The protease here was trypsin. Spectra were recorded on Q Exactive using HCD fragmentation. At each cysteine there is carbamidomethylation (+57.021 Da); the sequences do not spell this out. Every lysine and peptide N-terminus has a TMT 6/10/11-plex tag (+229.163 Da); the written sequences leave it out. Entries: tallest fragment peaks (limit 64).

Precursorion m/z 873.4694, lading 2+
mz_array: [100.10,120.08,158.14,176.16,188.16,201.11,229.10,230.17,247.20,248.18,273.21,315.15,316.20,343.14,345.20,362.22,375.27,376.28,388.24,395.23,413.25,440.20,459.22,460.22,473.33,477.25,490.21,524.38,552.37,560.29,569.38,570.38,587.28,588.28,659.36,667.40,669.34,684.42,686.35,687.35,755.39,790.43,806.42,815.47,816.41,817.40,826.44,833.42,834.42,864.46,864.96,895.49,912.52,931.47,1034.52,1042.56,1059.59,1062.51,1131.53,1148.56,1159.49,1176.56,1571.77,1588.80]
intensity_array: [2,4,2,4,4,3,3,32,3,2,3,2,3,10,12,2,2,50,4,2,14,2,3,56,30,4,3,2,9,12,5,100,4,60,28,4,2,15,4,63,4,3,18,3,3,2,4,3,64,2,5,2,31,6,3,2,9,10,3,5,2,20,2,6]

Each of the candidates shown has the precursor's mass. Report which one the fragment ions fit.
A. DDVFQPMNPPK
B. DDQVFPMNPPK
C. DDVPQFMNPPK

Final answer: B, DDQVFPMNPPK.

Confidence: confident
Ions assigned:
570.38 y3
834.42 b5
687.35 b4
588.28 b3
460.22 b2
376.28 y1
230.17 cleaved tag
912.52 y6
473.33 y2
659.36 a4
1176.56 b8
806.42 a5
684.42 y4
560.29 a3
345.20 b1
343.14 internal PMN
1062.51 b7
552.37 y3-H2O
1059.59 y7
931.47 b6
864.96 precursor-NH3++
1148.56 a8
667.40 y4-NH3
120.08 immonium F
815.47 y5
1034.52 a7
229.10 internal PM
490.21 internal FPMN
201.11 internal PM-CO
816.41 b5-H2O
440.20 internal PMNP
669.34 b4-H2O
864.46 precursor-H2O++
1042.56 y7-NH3
895.49 y6-NH3
817.40 b5-NH3